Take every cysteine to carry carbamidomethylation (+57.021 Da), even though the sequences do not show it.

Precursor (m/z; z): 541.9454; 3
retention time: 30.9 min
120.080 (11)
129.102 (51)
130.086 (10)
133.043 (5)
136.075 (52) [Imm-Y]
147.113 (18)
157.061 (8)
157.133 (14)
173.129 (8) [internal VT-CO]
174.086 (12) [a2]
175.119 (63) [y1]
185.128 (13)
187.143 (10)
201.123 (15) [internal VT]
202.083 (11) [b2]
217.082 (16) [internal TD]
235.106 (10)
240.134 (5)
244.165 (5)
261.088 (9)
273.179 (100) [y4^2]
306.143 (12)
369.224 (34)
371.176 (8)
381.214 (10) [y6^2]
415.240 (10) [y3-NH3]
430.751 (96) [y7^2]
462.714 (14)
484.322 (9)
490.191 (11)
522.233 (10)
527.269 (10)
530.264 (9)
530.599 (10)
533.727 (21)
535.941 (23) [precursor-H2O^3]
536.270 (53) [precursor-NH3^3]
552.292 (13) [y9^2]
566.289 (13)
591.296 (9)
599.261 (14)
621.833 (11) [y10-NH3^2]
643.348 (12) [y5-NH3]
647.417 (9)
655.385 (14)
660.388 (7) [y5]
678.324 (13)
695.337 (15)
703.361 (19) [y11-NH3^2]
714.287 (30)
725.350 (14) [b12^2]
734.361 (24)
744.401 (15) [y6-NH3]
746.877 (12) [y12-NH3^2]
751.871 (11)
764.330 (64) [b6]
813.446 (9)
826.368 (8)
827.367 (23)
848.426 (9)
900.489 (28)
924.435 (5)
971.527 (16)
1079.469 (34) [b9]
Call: NSYRQDVTDLTRR
Chance of being right: 0.99
Modifications: none; Molecular formula: C66H110N24O24; Intensity explained: 54%; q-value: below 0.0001; Species: Nasonia vitripennis; Observed mass: 1622.814 Da; Residues whose order the peaks leave open: N1-S2, Y3-R4, Q5-D6, L10-R12

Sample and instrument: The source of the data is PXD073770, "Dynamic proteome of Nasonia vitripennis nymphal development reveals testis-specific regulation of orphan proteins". This one is from Nasonia vitripennis. Proteins were proteolysed with trypsin. Tandem mass spectra were obtained on Q Exactive HF.